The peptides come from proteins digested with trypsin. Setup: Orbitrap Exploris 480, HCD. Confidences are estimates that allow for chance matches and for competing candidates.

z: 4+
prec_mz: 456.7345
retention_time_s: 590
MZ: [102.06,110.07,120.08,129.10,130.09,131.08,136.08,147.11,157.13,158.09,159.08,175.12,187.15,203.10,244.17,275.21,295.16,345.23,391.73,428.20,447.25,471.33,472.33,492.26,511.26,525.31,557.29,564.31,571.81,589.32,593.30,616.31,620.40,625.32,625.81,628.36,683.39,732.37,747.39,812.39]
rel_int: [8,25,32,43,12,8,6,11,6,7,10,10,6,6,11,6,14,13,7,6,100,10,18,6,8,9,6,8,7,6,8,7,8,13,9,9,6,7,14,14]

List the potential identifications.
TGTTTIIDHHASPM[+15.9949]AVR
P(correct): 99%

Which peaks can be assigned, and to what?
{"175.12": "y1", "345.23": "y3", "492.26": "y4", "589.32": "y5", "295.16": "y5^2", "747.39": "y7", "511.26": "y9^2", "625.32": "y11^2", "732.37": "y13^2", "159.08": "b2", "158.09": "y1-NH3", "525.31": "y5-CH4SO", "683.39": "y7-CH4SO", "616.31": "y11-H2O^2", "557.29": "b6-H2O", "131.08": "a2", "110.07": "imm. H"}

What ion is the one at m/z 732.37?
m/z 732.37 is identified as y13^2, representing the last 13 residues (TIIDHHASPMAVR), charge 2+.

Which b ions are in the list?
b2.

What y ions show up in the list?
y1, y3, y4, y5, y7, y9, y11 and y13.

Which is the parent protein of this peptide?
Amidohydrolase family (DEACI_0295, A0A8S0VYG4), residues 120 to 136.